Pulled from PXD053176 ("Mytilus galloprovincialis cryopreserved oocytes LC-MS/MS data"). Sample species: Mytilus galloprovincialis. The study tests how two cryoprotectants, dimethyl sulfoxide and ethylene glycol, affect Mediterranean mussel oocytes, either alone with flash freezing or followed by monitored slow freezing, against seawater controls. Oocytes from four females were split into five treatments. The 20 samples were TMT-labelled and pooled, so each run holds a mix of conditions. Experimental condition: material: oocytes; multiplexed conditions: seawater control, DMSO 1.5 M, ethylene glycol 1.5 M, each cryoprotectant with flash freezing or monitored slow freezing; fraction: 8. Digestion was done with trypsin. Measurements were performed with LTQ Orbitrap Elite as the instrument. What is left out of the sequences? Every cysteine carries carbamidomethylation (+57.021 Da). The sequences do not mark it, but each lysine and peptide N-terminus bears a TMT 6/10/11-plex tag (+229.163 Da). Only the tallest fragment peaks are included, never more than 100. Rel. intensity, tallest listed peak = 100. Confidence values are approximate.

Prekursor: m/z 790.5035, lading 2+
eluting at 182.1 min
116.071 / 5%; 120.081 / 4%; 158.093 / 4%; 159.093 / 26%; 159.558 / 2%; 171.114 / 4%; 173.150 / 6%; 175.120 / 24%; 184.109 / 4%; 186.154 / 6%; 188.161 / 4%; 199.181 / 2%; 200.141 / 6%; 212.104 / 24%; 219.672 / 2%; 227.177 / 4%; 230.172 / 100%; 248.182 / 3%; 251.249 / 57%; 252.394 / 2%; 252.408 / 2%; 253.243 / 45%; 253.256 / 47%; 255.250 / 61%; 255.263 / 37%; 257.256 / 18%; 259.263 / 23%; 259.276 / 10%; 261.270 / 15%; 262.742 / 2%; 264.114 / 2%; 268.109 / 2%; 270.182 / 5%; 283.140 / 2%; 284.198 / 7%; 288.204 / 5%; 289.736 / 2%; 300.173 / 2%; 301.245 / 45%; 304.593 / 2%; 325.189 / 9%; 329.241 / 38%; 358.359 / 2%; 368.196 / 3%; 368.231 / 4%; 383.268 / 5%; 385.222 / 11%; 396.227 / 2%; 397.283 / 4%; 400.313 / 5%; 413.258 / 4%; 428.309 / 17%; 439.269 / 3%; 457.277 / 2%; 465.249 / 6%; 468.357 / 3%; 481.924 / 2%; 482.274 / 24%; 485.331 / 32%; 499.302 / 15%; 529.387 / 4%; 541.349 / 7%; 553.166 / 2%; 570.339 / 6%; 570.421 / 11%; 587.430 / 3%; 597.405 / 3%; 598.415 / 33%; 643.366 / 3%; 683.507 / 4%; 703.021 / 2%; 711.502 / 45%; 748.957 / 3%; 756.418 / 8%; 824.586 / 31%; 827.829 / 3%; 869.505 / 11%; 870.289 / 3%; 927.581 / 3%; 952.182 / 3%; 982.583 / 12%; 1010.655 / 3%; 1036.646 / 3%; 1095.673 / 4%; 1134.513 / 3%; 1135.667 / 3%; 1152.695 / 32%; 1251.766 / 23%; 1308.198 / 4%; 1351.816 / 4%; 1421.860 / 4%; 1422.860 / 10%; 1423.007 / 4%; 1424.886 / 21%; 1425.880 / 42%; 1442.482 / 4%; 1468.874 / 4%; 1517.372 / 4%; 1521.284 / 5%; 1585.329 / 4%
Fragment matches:
y1: 175.120
y2: 288.204
y4: 499.302
y5: 570.339
y6: 756.418
y7: 869.505
y8: 982.583
y9: 1095.673
y10: 1152.695
y11: 1251.766
b1: 329.241
b2: 428.309
b3: 485.331
b4: 598.415
b5: 711.502
b6: 824.586
y1-NH3: 158.093
y3-NH3: 385.222
y4-NH3: 482.274
y10-NH3: 1135.667
a1: 301.245
a2: 400.313
a4: 570.421
a5: 683.507
int. VGI: 270.182
int. APN: 283.140
int. GIL: 284.198
int. PNI: 325.189
int. VGIL: 383.268
int. APNI: 396.227
int. GILL: 397.283
int. LLW: 413.258
imm(W): 159.093
tag ion: 230.172
Sequences that fit:
1. VVGILLWAPNIR, 0.99
Modifications: only the fixed ones; Mass error: +7.1 ppm; Share of listed intensity explained: 51%; Backbone bonds with an ion: 10 of 11; Protein's organism: Mytilus galloprovincialis; Precursor neutral mass: 1578.992 Da